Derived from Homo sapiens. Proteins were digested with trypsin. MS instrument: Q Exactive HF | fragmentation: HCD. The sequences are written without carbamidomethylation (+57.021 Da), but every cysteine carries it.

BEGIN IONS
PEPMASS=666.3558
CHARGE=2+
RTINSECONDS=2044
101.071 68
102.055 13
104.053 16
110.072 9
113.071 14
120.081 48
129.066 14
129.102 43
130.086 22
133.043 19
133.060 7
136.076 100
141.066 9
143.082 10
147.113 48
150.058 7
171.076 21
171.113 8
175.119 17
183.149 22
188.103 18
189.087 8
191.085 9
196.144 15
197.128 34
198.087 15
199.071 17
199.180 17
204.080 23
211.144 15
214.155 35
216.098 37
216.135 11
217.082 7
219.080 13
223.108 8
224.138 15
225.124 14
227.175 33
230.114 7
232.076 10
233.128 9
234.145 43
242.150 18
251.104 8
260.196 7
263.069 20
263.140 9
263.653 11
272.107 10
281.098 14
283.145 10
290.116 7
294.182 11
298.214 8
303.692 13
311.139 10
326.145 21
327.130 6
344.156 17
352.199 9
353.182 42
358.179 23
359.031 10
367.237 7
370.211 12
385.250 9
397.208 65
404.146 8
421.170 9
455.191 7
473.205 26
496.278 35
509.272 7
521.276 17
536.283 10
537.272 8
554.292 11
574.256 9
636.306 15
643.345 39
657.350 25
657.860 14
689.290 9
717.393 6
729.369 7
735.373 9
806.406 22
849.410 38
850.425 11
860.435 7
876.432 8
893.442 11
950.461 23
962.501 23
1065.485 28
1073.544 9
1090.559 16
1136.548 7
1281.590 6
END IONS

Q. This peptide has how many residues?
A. Peptide length = 11 residues.

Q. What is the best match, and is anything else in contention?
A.
- QLQINVDCTLK: high, 99%

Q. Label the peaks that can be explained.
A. {"a1": 101.07, "y1": 147.11, "y1-H2O": 129.10, "b3-NH3": 353.18, "y7": 849.41, "a2": 214.16, "p-H2O^2": 657.35, "y8": 962.50, "y1-NH3": 130.09, "immonium C(cam)": 133.04, "b2": 242.15, "y4": 521.28, "y9": 1090.56, "y5": 636.31, "b2-H2O": 224.14, "b2-NH3": 225.12, "b3": 370.21, "y6": 735.37, "y9-NH3": 1073.54, "b3-H2O": 352.20, "y9-NH3^2": 537.27, "y2": 260.20}

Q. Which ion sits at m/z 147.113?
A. Peak m/z 147.113 -> y1: the last residue (K), charge 1+.

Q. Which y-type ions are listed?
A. y1, y2, y4, y5, y6, y7, y8 and y9.

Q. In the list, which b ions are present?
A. b2 and b3.

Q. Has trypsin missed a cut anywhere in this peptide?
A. Count: 0.